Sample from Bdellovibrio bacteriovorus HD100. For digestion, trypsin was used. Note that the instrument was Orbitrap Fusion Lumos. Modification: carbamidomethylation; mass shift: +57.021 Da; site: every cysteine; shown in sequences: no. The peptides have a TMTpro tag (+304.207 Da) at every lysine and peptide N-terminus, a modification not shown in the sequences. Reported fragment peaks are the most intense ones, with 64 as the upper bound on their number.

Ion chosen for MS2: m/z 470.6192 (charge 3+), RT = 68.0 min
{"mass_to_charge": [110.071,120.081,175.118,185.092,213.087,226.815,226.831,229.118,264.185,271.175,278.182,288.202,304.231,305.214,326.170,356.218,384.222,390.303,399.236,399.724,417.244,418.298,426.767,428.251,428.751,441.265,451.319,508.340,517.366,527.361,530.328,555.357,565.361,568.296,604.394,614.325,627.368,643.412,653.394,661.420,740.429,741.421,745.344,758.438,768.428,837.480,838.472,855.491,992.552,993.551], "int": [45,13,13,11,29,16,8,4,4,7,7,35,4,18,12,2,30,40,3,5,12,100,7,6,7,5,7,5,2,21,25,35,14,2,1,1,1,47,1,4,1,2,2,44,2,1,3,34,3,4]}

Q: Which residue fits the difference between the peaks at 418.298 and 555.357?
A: Observed 137.059, residue mass 137.059, matched to histidine (H).

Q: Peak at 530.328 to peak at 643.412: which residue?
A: Subtraction gives 113.084, which matches the residue mass of leucine or isoleucine (L/I) (113.084).

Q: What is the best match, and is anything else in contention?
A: IHPDILELR
Est. probability: 0.99

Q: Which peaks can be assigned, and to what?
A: 110.07 is immonium H, 175.12 is y1, 185.09 is int(PD-CO), 213.09 is int(PD), 229.12 is int(DI), 271.18 is y2-NH3, 278.18 is b2++, 288.20 is y2, 305.21 is whole tag, 326.17 is int(PDI), 356.22 is int(ILE), 384.22 is b4++, 390.30 is a1, 399.24 is y3-H2O, 417.24 is y3, 418.30 is b1, 428.25 is y7++, 428.75 is y7++ isotope, 527.36 is a2, 530.33 is y4, 555.36 is b2, 568.30 is int(PDILE), 643.41 is y5, 740.43 is y6-H2O, 758.44 is y6, 837.48 is y7-H2O, 838.47 is y7-NH3, 855.49 is y7, 992.55 is y8

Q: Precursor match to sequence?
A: Computed m/z 470.6194, giving -0.4 ppm error.

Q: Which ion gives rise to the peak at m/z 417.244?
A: For m/z 417.244, the assignment is y3: the last 3 residues (ELR), charge 1+.

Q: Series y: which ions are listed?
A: y1, y2, y3, y4, y5, y6, y7 and y8.